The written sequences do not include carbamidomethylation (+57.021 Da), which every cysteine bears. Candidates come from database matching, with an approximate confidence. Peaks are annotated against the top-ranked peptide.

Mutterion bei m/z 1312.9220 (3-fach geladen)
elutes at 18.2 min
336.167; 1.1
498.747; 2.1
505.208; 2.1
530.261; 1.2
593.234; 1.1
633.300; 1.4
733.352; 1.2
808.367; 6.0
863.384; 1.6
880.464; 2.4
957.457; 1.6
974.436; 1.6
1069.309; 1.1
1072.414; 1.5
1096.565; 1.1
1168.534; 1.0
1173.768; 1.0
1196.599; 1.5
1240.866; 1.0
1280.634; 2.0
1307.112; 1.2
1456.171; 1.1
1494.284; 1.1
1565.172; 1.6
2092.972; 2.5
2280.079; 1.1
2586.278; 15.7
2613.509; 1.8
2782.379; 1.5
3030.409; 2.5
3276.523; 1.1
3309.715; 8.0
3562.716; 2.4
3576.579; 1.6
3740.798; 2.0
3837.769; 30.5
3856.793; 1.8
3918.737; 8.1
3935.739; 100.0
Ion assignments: 880.46 [y(7)], 2092.97 [y(18)], 1196.60 [y(21)++ +LVS], 2586.28 [y(23) +PP], 530.26 [b(5)], 808.37 [b(7) +MF], 1072.41 [b(9) +PS(ph)], 3030.41 [y(27)-H3PO4], 974.44 [b(9)-H3PO4], 3576.58 [b(32)-H3PO4], 3935.74 [prec]
Best candidate: SKNAEMFPS(ph)PT(ph)PPLVSPTAVIEEENDDSVREFSR selected as M+1 0.50

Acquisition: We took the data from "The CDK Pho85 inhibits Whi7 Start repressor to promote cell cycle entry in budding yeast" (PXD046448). Material from Saccharomyces cerevisiae was analysed. Experimental condition: genotype: wild type; method: TiO2 phospho enrichment, timsTOF Flex ddaPASEF. The sample was digested using trypsin.